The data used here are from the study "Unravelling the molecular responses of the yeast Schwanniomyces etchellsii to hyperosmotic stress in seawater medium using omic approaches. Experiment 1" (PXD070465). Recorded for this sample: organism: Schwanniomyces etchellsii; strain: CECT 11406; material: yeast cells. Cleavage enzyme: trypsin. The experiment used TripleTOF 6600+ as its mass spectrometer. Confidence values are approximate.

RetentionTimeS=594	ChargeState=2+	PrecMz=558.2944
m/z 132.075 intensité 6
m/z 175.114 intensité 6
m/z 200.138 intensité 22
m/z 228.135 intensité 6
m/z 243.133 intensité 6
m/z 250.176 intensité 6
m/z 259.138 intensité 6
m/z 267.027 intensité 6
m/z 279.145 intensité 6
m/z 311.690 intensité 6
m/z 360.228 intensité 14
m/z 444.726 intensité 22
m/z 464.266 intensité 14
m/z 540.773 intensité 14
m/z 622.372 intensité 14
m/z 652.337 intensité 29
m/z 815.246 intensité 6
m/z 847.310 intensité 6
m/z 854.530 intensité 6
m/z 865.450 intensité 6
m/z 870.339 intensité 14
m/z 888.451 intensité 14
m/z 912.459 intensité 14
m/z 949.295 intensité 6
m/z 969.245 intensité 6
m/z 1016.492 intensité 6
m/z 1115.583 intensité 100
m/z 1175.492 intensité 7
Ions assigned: precursor 1115.583; y6 652.337; a2 200.138; y8(2+) 444.726; y4 360.228; b4 464.266; y8 888.451; b8 912.459; b2 228.135
Best candidate: NIHVYEGVGK (0.90)
PTMs: none; Calculated mass: 1114.5771 Da; Explained intensity: 62%; Observed mass: 1114.574 Da